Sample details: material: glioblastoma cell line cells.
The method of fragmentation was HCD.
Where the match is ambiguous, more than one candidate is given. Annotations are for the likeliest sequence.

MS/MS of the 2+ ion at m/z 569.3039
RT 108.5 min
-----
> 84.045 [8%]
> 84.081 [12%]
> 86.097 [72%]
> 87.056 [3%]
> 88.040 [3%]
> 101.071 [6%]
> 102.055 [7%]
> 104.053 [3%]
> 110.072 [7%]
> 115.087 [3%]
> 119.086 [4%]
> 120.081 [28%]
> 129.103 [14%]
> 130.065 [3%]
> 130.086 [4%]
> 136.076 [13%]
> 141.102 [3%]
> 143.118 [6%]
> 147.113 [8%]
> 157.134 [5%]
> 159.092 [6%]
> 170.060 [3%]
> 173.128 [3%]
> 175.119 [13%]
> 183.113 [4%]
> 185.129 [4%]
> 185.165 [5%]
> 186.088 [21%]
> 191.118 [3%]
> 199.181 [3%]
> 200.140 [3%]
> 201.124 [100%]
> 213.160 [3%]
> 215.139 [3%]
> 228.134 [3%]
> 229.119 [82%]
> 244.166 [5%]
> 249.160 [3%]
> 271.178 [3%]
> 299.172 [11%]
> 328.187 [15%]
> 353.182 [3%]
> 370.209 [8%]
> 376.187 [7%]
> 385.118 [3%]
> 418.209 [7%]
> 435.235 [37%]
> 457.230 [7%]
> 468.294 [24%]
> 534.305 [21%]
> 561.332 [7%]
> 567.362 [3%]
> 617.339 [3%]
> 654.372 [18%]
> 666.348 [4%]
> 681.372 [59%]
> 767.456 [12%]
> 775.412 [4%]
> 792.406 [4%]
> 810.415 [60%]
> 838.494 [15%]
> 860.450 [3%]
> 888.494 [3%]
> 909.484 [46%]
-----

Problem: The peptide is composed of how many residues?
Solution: Number of residues: 9.

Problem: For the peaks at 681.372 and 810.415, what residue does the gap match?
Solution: Subtraction gives 129.043, which matches the residue mass of glutamine (Q) with deamidation (129.043).

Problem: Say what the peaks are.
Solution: imm(L/I) = 86.097, a1 = 88.040, imm(F) = 120.081, imm(Y) = 136.076, y1 = 175.119, internal IV-CO = 185.165, a2 = 201.124, internal IV = 213.160, b2 = 229.119, b3 = 328.187, internal VQ(+0.98)F = 376.187, y3-NH3 = 418.209, y3 = 435.235, b4 = 457.230, y4 = 534.305, y5 = 681.372, y6 = 810.415, y7 = 909.484

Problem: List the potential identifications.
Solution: DIVQ(+0.98)FVPYR - confident

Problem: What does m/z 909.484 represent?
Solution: What appears at m/z 909.484 is y7, namely the last 7 residues (VQFVPYR), charge 1+.

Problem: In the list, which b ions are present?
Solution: b2, b3 and b4.

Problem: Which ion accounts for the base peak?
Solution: m/z 201.124 corresponds to a2, i.e. the first 2 residues (DI), charge 1+, minus CO.